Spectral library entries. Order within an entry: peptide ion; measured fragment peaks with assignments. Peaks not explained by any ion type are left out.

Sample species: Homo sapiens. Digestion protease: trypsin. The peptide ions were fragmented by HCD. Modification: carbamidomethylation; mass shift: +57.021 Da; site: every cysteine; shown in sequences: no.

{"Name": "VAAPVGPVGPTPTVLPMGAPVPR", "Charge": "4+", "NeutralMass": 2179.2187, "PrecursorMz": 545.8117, "mz": [143.12,171.11,175.12,199.11,234.65,242.15,254.15,272.17,286.12,339.20,357.16,411.26,412.73,438.27,450.27,468.29,495.29,596.35,609.36,617.85,618.35,691.41,727.39,748.43,824.44,937.52,1126.63], "intensity": [12,33,12,11,36,24,10,11,21,5,5,6,85,12,6,90,49,56,6,17,20,12,24,13,100,8,10], "assignment": ["a_2","b_2","y_1","internal PT","y_4^2","b_3","internal PVG","y_2","internal PMG","b_4","internal PMGA","internal PTVL","y_8^2","b_5","internal PVGPV","y_4","b_6","y_6","internal PTPTVL","y_12^2","y_12^2 M+1","b_8","y_7","b_9","y_8","y_9","b_13-H2O"]}
Certainty: firm

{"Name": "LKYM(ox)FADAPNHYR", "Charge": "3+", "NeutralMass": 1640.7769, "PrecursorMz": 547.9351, "mz": [110.07,120.08,136.08,175.12,191.12,212.10,219.11,225.16,238.13,242.19,252.11,267.12,295.11,301.13,311.11,321.16,334.14,335.16,338.18,343.67,366.15,379.19,405.25,475.24,481.18,572.26,589.29,669.31,686.34,740.35,757.38,821.42,855.38,872.40,885.42,943.44,1090.51], "intensity": [9,22,20,24,6,10,12,5,4,17,4,9,10,6,28,5,10,8,36,19,6,20,10,41,6,14,47,18,100,9,80,7,5,29,10,15,22], "assignment": ["Imm-H","Imm-F","Imm-Y","y_1","internal FA-CO","internal PN","internal FA","b_2-NH3","y_3^2","b_2","internal NH","internal M(ox)F-CO","internal M(ox)F","internal HY","internal YM(ox)","y_2-NH3","internal FAD","y_5-NH3^2","y_2","y_5^2","internal M(ox)FA","y_6^2","b_3","y_3","internal M(ox)FAD","y_4-NH3","y_4","y_5-NH3","y_5","y_6-NH3","y_6","b_7-CH4SO","y_7-NH3","y_7","b_7","y_8","y_9"]}
Certainty: firm

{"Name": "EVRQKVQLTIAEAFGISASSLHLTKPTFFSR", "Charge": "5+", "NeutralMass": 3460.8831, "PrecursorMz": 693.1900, "mz": [110.07,120.08,175.12,201.12,215.14,377.70,560.30,598.36,617.34,633.88,689.40,689.79,689.89,698.41,717.41,724.91,725.42,733.92,754.39,760.92,761.42,796.44,826.96,827.46,835.97,839.95,896.50,925.01,983.54,998.54,1096.63], "intensity": [4,53,4,9,4,8,9,8,17,8,4,4,4,30,4,8,13,40,18,27,28,29,11,12,28,100,14,44,14,10,10], "assignment": ["Imm-H","Imm-F","y_1","a_2","internal LT","y_6^2","y_15^3","b_10^2","y_10^2","b_11^2","b_12-H2O^2","p-NH3^5","b_12-NH3^2","b_12^2","y_12^2","b_13-H2O^2","b_13-NH3^2","b_13^2","y_6","y_13^2","y_13^2 M+1","y_14^2","b_15-H2O^2","b_15-NH3^2","b_15^2","y_15^2","y_16^2","y_17^2","y_8","y_18^2","y_9"]}
Certainty: firm